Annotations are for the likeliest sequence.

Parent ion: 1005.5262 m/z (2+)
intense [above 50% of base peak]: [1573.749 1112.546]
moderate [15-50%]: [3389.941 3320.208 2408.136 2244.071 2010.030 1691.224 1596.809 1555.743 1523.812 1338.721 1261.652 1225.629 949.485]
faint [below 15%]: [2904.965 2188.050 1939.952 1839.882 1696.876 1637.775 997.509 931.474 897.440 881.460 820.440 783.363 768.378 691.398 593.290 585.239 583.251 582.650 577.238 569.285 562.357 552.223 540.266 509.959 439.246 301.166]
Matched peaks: 1112.546 (y9+), 1225.629 (y10+), 2010.030 (precursor+), 1596.809 (y13+), 1338.721 (y11+), 949.485 (y8+), 881.460 (b8-NH3+), 768.378 (b7-NH3+), 820.440 (y7+), 931.474 (y8-H2O+), 562.357 (y5+), 691.398 (y6+)
Rank 1: NTVVEELLYEEESLSKK
ID confidence: 99%
Other possibilities: -
Molecular formula: C88H144N20O33; Theoretical neutral mass: 2009.0205 Da; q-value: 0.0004; Source protein: Iron-only hydrogenase,electron-transferring subunit HymB-like (CD630_34060, Q180Q4); Residues: 115-131; Protein's organism: Clostridioides difficile; Measured neutral mass: 2009.038 Da

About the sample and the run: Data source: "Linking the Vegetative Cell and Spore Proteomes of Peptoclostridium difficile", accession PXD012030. Sample organism: Clostridioides difficile 630. Recorded for this sample: strain: 630; method: 15N metabolic labelling; ZIC-HILIC fractionation; nanoLC FT-ICR MS/MS. The digesting enzyme was trypsin.